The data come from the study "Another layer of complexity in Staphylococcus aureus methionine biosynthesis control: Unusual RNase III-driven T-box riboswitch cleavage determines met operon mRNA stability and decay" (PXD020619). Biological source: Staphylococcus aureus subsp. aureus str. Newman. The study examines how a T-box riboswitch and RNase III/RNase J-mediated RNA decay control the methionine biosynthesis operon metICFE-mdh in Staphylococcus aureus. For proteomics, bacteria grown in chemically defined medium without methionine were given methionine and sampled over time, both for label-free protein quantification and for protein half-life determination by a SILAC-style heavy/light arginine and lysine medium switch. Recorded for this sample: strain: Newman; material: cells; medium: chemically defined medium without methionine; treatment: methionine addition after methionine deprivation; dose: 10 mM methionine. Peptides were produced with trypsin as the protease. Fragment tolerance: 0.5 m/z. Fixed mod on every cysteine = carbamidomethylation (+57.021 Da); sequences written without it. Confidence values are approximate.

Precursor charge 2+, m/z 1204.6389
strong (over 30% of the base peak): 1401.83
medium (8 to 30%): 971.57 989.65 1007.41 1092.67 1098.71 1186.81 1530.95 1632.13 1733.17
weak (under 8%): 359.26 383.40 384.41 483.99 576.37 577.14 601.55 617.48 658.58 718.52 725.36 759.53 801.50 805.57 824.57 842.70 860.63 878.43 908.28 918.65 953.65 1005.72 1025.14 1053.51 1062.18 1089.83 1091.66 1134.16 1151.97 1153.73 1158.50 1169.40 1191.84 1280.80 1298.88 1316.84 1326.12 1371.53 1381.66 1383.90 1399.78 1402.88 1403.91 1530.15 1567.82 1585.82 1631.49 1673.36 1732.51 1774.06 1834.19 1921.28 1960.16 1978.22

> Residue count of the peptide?
Length: 23 residues.

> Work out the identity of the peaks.
383.40 = y3; 617.48 = y5; 658.58 = b7-H2O; 718.52 = y6; 759.53 = b8-H2O; 805.57 = y7; 860.63 = b9-H2O; 878.43 = b9; 918.65 = y8; 989.65 = b10-H2O or y19^2; 1005.72 = y9; 1007.41 = b10; 1025.14 = y20^2; 1089.83 = y21-H2O^2; 1092.67 = y10; 1098.71 = y21^2; 1191.84 = y11; 1298.88 = b13-H2O; 1316.84 = b13; 1383.90 = y13-H2O; 1401.83 = y13; 1402.88 = y13 13C; 1530.95 = y14; 1632.13 = y15; 1733.17 = y16; 1774.06 = b18-H2O; 1834.19 = y17; 1921.28 = y18; 1960.16 = y19-H2O; 1978.22 = y19

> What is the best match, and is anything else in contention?
  LVFAGSTTTEPIVSSLSTAYDIK[Label:13C(6)15N(2)], probability 99%

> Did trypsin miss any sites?
The peptide contains none.

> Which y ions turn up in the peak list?
y3, y5, y6, y7, y8, y9, y10, y11, y13, y14, y15, y16, y17, y18, y19, y20 and y21.

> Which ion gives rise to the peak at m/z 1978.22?
The peak at m/z 1978.22 is the ion y19, which here means the last 19 residues (GSTTTEPIVSSLSTAYDIK), charge 1+.